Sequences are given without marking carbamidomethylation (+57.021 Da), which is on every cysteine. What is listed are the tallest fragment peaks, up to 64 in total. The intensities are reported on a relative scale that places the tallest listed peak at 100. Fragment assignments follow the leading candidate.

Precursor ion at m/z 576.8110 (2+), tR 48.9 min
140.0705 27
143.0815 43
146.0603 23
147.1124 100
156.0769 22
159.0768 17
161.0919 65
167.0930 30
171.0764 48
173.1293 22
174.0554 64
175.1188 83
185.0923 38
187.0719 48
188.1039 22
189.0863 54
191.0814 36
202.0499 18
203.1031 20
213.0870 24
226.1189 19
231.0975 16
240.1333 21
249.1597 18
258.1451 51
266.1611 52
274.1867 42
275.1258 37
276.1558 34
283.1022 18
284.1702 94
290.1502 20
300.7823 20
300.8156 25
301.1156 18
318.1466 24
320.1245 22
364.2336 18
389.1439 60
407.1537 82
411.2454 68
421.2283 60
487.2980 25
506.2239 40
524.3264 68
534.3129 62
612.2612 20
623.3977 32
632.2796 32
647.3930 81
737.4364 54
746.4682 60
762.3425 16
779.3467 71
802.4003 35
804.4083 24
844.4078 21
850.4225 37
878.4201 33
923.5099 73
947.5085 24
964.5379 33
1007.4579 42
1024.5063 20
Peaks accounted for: 147.11 y1 +K | 284.17 y2 +H | 421.23 y3 +H | 534.31 y4 +L | 647.39 y5 +I | 746.47 y6 +V | 964.54 y7 +W(diox) | 189.09 b2 +ST | 407.15 b3 +W(diox) | 506.22 b4 +V | 266.16 y2-H2O | 947.51 y7-NH3 | 171.08 b2-H2O | 389.14 b3-H2O | 161.09 a2 | 364.23 ILH internal
Shortlist:
#1 STW(diox)VILHHK (90%)
Elemental formula: C53H81N15O14; Calculated monoisotopic mass: 1151.6087 Da; Bond coverage: 7 of 8; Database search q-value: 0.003; Residues whose order the peaks leave open: S1-T2

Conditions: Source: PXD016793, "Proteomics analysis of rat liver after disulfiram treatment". The sample was obtained from Rattus norvegicus. Sample conditions: strain: Sprague-Dawley; material: liver; treatment: disulfiram; dose: 100 mg/kg body weight; medium: standard diet; time: 12 weeks. The digesting enzyme was trypsin. The peptide ions were fragmented by HCD; the mass spectrometer was Q Exactive.